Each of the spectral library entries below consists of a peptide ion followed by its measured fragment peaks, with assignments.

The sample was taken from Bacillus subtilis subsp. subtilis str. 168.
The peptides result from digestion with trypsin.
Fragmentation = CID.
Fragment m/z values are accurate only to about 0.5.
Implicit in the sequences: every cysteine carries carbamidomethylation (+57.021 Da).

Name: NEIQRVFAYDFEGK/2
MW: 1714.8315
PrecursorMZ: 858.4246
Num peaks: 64
315.20 8 y3-H2O
480.24 56 y4
481.26 10 y4 isotope
595.30 33 y5
596.32 9 y5 isotope
626.35 9
641.38 19 b5
692.99 13
701.70 8
712.38 14 a6
713.35 9
719.32 14
725.47 12
737.12 52 y12 2+
740.40 28 b6
741.52 10 b6 isotope
744.38 8
753.52 9
758.38 25 y6
759.43 15 y6 isotope
763.33 8
767.20 15
776.45 11
800.57 100
801.53 26
805.93 9
822.79 11
823.55 21
829.44 36 y7
830.49 13 y7 isotope
832.46 10
836.27 11
837.21 10
840.32 23
841.27 29
842.24 14
844.37 11
845.74 12
849.27 37 parent-H2O 2+
850.13 51
887.60 27 b7
888.56 14 b7 isotope
958.59 35 b8
959.54 14 b8 isotope
976.51 19 y8
977.50 10 y8 isotope
1075.57 14 y9
1094.90 13
1121.68 47 b9
1122.63 23 b9 isotope
1199.73 23
1200.85 14
1220.71 10
1231.75 9 y10
1236.67 94 b10
1237.63 65 b10 isotope
1238.67 9
1383.77 16 b11
1384.69 13 b11 isotope
1512.74 62 b12
1513.75 36 b12 isotope
1569.75 21 b13
1570.83 13 b13 isotope
1588.92 10
Assignment confidence: near certain

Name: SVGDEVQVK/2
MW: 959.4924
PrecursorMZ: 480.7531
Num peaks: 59
159.05 17 a2
187.03 16 b2
246.18 2 y2
301.70 4 y5 2+
322.23 2
359.14 2
374.41 3 y3
375.21 18
385.35 1
387.40 2
400.92 1
404.78 2
406.62 3
407.74 4
426.88 3
428.04 10
428.96 1
435.50 1
437.24 2
456.93 2
459.00 1
462.16 2
463.09 4
463.92 1
465.38 4
470.59 4
471.61 16 parent-H2O 2+
472.32 4
473.34 4
529.54 1
569.03 2
587.35 1
602.38 5 y5
614.03 1
615.48 1
626.34 1
640.46 2
641.49 2
644.37 1
647.93 2
669.54 1
694.48 1
695.50 1
697.48 1
715.48 2 b7
716.41 1 b7 isotope
717.45 4 y6
732.51 1
740.58 1
741.61 2
747.54 1
772.52 1
774.45 100 y7
775.42 20 y7 isotope
796.50 1
811.66 1
812.62 1
813.54 1
814.51 3 b8
Assignment confidence: near certain

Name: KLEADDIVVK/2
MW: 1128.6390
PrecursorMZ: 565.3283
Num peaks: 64
197.12 6
225.04 5
244.01 4
246.11 14 y2
345.20 8 y3
353.16 5 b3-H2O
369.16 14
371.22 4 b3
375.23 6
415.40 4
416.20 6
434.36 5
438.27 5
442.40 5 b4
451.21 4
458.32 35 y4
459.39 5 y4 isotope
477.92 5
478.81 8
492.13 4
507.16 12
507.90 12
522.83 4
527.23 5
532.07 5
536.22 7
538.34 4
539.19 10 b5-H2O
540.21 5
542.21 4
543.07 11
546.54 7
547.37 14
552.77 17
553.51 7
556.03 48 parent-H2O 2+
556.97 100
573.36 11 y5
657.48 8
661.12 5
672.36 31 b6
673.40 6 b6 isotope
685.28 8
688.48 8 y6
728.60 6
755.43 12
756.45 10
759.56 27 y7
760.44 48
761.47 12
785.41 17 b7
867.54 6 b8-NH3
870.35 7 y8-H2O
875.54 8
884.46 35 b8
885.42 19 b8 isotope
888.44 77 y8
889.47 29 y8 isotope
982.54 9
983.56 35 b9
984.54 12
1000.96 5
1001.60 60 y9
1002.56 31 y9 isotope
Assignment confidence: near certain

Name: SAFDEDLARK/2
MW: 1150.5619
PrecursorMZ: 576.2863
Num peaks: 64
261.21 5
263.16 5
303.20 5 y2
306.19 3 b3
357.33 6
359.29 3
366.33 6
374.28 10 y3
383.58 3
403.35 3
421.12 10 b4
423.97 9 y7 2+
433.31 3
462.05 3
485.40 3
487.35 26 y4
488.40 12 y4 isotope
497.35 100 y8 2+
498.31 3
507.02 6
517.90 3
523.40 6
532.66 14 y9 2+
533.34 5
534.66 3
538.07 4
540.29 3
542.13 4
544.08 7
549.67 3
550.34 4 b5
551.51 3
553.45 12
557.46 7
558.35 11
559.23 3
563.62 3
564.62 3
566.61 12
567.45 25 parent-H2O 2+
602.36 20 y5
603.38 5 y5 isotope
644.37 3
647.22 4 b6-H2O
665.21 8 b6
666.18 3 b6 isotope
713.49 5 y6-H2O
718.54 3
721.91 3
726.81 3
727.44 5
731.44 31 y6
732.49 7 y6 isotope
743.41 3
828.51 4 y7-H2O
846.44 28 y7
847.53 12 y7 isotope
862.61 2
975.61 3
993.55 18 y8
994.56 6 y8 isotope
1005.50 12 b9
1006.48 4 b9 isotope
1023.59 5
Assignment confidence: near certain

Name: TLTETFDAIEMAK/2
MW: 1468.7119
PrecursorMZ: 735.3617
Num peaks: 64
473.49 13
474.30 21
475.23 28
478.40 26 y4
546.48 6 b5
570.44 7
571.41 8
591.30 9 y5
601.43 10
602.43 20
612.81 17
618.70 9
619.54 45 y11-H2O 2+
628.51 27 y11 2+
636.11 11
652.58 11
653.70 7
662.40 12 y6
663.49 8
667.61 7
668.63 6
669.42 16
675.33 9 b6-H2O
678.24 8
682.29 9
686.55 8
691.51 7
693.14 11
700.47 8
707.53 7
709.41 16
710.57 13
713.61 31
717.33 44
718.13 27
719.54 7
723.54 8
725.78 14
726.54 100 parent-H2O 2+
767.39 7
777.49 18 y7
805.26 9
833.77 13
861.74 7
868.11 65
872.29 7
887.72 8
900.77 10
924.54 34 y8
925.58 13 y8 isotope
932.59 12
965.17 7
973.88 10
974.67 11 b9-H2O
992.37 11
993.61 7
1025.63 37 y9
1026.59 10 y9 isotope
1031.65 13
1032.72 13
1154.74 10 y10
1155.70 11
1255.67 42 y11
1256.63 18 y11 isotope
Assignment confidence: near certain